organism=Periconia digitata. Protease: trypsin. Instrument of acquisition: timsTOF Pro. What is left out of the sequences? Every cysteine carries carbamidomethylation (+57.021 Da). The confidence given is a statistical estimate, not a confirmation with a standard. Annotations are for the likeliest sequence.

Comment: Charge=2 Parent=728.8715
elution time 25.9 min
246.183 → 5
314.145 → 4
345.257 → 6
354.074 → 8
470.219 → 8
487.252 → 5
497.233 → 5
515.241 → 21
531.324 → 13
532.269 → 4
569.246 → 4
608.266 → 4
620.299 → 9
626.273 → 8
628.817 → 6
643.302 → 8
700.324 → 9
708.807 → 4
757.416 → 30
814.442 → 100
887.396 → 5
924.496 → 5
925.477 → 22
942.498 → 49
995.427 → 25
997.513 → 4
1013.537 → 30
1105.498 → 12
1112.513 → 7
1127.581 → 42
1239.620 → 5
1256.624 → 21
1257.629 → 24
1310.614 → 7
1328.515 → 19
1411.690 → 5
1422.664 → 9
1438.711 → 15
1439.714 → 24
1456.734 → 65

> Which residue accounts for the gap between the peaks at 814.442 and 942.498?
Taking the difference yields 128.056, in agreement with glutamine (Q), residue mass 128.059.

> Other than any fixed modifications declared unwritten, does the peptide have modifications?
No.

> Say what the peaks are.
246.183 → y2+
531.324 → y4+
757.416 → y6+
814.442 → y7+
942.498 → y8+
1013.537 → y9+
1127.581 → y10+
1256.624 → y11+
628.817 → y11++
515.241 → b5+
643.302 → b6+
700.324 → b7+
1112.513 → b10+
1310.614 → b12+
924.496 → y8-H2O+
925.477 → y8-NH3+
1239.620 → y11-NH3+
620.299 → y11-NH3++
497.233 → b5-H2O+
626.273 → b6-NH3+
487.252 → a5+
1456.734 → prec+
314.145 → internal NAQ
1257.629 → y11+ isotope

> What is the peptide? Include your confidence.
SIENAQGPEWVVK
Match confidence: secure, 99%

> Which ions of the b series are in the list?
b5, b6, b7, b10 and b12.

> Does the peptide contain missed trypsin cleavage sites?
None.